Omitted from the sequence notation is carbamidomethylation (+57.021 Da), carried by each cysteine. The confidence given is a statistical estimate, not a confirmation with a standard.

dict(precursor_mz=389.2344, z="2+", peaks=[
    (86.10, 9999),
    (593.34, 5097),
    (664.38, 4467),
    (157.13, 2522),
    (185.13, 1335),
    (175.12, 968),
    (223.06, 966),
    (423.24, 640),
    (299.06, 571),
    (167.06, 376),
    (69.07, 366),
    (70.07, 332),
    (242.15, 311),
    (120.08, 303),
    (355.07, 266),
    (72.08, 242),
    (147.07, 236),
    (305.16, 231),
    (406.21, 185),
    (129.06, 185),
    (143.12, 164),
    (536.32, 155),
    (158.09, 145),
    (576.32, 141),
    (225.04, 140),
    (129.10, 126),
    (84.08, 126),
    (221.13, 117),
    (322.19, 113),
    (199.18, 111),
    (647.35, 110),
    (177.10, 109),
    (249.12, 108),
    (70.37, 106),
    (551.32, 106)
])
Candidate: IAGLTFR
Confidence in the match: 0.99
Monoisotopic mass: 776.4545 Da | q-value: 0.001 | From protein: DNA polymerase I (polA, A0A7H8UB50) | Residues: 221-227 | Organism: Enterobacter cloacae | Neutral mass: 776.454 Da | Order not shown by the fragments: none
Fragment matches: 175.12 is y1, 322.19 is y2, 423.24 is y3, 536.32 is y4, 593.34 is y5, 664.38 is y6, 185.13 is b2, 242.15 is b3, 158.09 is y1-17, 305.16 is y2-17, 406.21 is y3-17, 576.32 is y5-17, 647.35 is y6-17, 157.13 is a2, 221.13 is internal-TF-28, 249.12 is internal-TF, 86.10 is immonium L/I, 120.08 is immonium F

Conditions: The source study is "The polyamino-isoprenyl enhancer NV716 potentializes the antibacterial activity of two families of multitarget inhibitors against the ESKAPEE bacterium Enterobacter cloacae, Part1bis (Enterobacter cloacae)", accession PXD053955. The sample was obtained from Enterobacter cloacae. Conditions of this sample: strain: ATCC 23355; material: cell lysate; extract: streptavidin enrichment of click-labelled proteins. Enzyme used for proteolysis: trypsin. Note that the instrument was Q Exactive Plus. These are deconvoluted peaks, so an ion of higher charge, the precursor included, can appear at its 1+ m/z.